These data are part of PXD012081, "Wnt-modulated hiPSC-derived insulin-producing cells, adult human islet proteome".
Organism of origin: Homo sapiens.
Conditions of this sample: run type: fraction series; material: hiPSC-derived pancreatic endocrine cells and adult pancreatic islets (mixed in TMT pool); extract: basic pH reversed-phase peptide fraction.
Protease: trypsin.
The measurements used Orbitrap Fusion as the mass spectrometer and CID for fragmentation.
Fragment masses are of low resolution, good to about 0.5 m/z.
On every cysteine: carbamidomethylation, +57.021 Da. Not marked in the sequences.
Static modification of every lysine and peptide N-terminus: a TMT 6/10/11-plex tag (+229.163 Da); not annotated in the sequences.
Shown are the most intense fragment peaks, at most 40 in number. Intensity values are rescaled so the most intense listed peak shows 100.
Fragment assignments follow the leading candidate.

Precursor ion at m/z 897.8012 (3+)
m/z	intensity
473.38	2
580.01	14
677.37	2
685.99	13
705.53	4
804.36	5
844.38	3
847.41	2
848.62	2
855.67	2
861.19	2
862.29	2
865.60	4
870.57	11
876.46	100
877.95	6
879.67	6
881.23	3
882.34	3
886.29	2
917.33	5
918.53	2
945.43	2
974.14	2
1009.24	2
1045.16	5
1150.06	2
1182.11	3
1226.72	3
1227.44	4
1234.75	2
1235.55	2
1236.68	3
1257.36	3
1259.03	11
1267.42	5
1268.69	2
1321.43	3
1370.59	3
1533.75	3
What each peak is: 945.43 y6, 580.01 y8 2+, 1370.59 y10, 685.99 y10 2+, 1182.11 y18 2+, 804.36 b5, 917.33 b6, 1321.43 b9, 1533.75 b11, 1259.03 b18 2+, 918.53 b6 isotope
Call: VCSEVLQM(+15.99)EPDNVNALKDR [99%]
Modified residues: oxidation on M8
Chemical formula: C107[13C]8H193N29[15N]2O38S2
Calculated monoisotopic mass: 2690.3773 Da
Precursor mass error: +1.6 ppm
Matched intensity: 25%
Cleavages seen: 7 of 18
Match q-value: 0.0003
Protein match: DnaJ homolog subfamily C member 3 (DNAJC3, Q13217)
Taxon: Homo sapiens